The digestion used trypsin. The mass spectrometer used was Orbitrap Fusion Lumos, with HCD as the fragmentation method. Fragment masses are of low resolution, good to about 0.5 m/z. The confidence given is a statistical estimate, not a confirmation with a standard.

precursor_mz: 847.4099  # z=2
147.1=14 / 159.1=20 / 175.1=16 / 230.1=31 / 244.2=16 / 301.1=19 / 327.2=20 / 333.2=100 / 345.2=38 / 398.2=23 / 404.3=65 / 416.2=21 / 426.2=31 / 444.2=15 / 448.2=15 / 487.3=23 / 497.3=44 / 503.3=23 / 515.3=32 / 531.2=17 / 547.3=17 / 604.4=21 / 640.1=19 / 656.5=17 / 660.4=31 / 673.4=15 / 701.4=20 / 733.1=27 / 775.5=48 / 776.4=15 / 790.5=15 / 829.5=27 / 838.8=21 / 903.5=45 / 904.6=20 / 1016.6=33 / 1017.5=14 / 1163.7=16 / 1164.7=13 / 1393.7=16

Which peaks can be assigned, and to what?
175.1: y(1)+ +R, 333.2: y(3)+ +SA, 448.2: y(4)+ +D, 547.3: y(5)+ +V, 660.4: y(6)+ +L, 775.5: y(7)+ +D, 903.5: y(8)+ +K, 1016.6: y(9)+ +L, 1163.7: y(10)+ +F, 640.1: y(11)++ +D, 1393.7: y(12)+ +D, 733.1: y(13)++ +A, 790.5: y(14)++ +D, 230.1: b(2)+ +ND, 301.1: b(3)+ +A, 416.2: b(4)+ +D, 531.2: b(5)+ +D, 398.2: b(4)-H2O+, 503.3: a(5)+, 776.4: y(7)+ 13C, 904.6: y(8)+ 13C, 1017.5: y(9)+ 13C, 1164.7: y(10)+ 13C

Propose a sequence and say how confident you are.
NDADDFLKDLVDSAR
Chance of being right: 0.99
Also possible: n/a

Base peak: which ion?
The ion y(3)+ accounts for m/z 333.2: the last 3 residues (SAR), charge 1+.

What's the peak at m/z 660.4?
m/z 660.4 corresponds to y(6)+, i.e. the last 6 residues (LVDSAR), charge 1+.